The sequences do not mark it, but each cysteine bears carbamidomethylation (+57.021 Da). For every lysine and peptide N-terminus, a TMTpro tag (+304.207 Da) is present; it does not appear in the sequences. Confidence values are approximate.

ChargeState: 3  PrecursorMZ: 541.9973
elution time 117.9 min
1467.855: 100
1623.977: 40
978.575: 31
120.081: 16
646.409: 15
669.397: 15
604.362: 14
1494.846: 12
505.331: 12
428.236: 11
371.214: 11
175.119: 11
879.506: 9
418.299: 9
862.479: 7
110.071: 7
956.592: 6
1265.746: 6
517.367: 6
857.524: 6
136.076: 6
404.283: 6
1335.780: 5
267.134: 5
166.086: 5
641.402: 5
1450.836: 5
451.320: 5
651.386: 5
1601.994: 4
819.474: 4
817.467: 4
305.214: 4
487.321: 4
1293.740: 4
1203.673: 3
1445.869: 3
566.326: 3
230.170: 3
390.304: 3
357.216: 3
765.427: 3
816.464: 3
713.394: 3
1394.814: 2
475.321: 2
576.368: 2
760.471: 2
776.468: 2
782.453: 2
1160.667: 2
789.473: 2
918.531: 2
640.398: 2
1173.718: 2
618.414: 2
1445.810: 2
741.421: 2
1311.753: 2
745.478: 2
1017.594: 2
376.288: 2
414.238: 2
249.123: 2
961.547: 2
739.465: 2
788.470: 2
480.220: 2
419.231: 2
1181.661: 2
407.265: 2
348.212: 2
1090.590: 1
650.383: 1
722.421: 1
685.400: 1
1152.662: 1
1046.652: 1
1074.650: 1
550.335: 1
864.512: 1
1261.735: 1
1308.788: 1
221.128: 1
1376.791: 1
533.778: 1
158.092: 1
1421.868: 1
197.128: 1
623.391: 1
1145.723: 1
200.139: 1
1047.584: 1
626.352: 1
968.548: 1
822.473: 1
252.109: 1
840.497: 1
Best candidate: no reliable match

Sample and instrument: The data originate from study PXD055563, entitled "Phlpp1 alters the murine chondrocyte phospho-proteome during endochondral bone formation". Origin (species): Mus musculus. Experimental condition: material: chondrocytes; extract: total protein (unenriched); fraction: 05. The sample was digested using trypsin. The instrument used was Orbitrap Fusion Lumos.